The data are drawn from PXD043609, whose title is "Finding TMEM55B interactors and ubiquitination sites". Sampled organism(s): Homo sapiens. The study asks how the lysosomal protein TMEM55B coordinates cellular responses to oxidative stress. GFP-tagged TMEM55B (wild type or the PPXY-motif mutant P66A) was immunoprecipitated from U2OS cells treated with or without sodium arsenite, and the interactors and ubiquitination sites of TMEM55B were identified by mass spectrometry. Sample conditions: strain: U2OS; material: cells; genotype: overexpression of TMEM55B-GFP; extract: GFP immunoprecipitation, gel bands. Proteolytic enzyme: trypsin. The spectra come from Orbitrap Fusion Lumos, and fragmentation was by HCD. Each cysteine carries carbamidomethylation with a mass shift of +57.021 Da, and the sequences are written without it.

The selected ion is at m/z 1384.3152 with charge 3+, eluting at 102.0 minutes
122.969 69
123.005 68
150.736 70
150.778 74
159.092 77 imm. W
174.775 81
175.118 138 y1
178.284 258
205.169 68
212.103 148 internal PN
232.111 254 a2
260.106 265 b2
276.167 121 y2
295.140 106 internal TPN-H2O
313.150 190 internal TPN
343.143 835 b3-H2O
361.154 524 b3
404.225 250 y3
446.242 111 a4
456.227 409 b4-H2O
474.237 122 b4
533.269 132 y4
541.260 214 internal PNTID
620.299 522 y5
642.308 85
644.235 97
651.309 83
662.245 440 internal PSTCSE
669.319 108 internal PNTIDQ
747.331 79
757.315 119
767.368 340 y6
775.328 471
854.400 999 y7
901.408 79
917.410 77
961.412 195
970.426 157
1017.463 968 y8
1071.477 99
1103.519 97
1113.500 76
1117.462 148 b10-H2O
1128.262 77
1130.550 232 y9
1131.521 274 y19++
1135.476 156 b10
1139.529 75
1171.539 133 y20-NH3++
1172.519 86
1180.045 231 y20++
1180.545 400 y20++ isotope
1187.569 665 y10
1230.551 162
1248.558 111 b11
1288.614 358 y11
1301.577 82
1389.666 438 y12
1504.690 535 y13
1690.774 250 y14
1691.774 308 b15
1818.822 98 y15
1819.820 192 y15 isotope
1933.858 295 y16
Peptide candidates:
- CVTIPSTCSEIWGLSTPNTIDQWDTTGLYSFSEQTR | fairly confident
Modifications: only the fixed ones
Molecular formula: C180H272N46O63S2
Calculated mass: 4149.8936 Da
Share of listed intensity explained: 81%
Backbone bonds with an ion: 24 of 35
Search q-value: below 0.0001
Source protein: Mothers against decapentaplegic homolog 2 (SMAD2, Q15796)
Position in protein: 74-109
Taxon: Homo sapiens
Neutral mass: 4149.924 Da
Residues the ladder does not order: C1-V2, P5-E10, W12-S15, N18-I20